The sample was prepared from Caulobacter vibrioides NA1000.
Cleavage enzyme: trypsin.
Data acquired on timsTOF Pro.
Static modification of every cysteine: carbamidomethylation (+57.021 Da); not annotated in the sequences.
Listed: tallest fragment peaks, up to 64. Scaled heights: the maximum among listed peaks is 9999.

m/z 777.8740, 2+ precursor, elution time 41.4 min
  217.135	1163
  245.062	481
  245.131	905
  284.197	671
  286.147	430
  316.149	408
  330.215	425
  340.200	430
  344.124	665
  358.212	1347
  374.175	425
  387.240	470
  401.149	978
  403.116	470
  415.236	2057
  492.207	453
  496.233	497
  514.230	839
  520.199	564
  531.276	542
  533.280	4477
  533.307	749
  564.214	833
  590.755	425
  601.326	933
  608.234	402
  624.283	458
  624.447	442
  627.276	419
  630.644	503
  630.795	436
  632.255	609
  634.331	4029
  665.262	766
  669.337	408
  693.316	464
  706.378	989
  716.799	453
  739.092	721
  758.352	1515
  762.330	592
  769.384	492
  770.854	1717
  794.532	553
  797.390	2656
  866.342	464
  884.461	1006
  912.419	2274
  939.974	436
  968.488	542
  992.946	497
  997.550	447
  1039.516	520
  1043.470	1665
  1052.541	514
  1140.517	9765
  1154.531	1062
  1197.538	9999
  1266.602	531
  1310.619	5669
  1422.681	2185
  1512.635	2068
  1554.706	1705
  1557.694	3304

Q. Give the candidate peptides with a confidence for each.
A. MLLGPMDYTPGGFR
Probability: 0.99

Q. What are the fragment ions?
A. [(533.280, "y5"), (634.331, "y6"), (797.390, "y7"), (912.419, "y8"), (1043.470, "y9"), (1140.517, "y10"), (1197.538, "y11"), (1310.619, "y12"), (245.131, "b2"), (358.212, "b3"), (415.236, "b4"), (758.352, "b7"), (590.755, "y11-NH3^2"), (340.200, "b3-H2O"), (217.135, "a2"), (330.215, "a3"), (387.240, "a4"), (284.197, "internal LLG"), (344.124, "internal PMD"), (401.149, "internal GPMD"), (608.234, "internal PMDYT")]

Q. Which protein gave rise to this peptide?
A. Alpha-glucosidase (CCNA_00838, A0A0H3C6M8), residues 490 to 503.

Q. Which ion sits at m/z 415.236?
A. Ion b4 is the peak at m/z 415.236: the first 4 residues (MLLG), charge 1+.

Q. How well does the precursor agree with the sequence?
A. Calculated m/z 777.8758 implies an error of -2.3 ppm.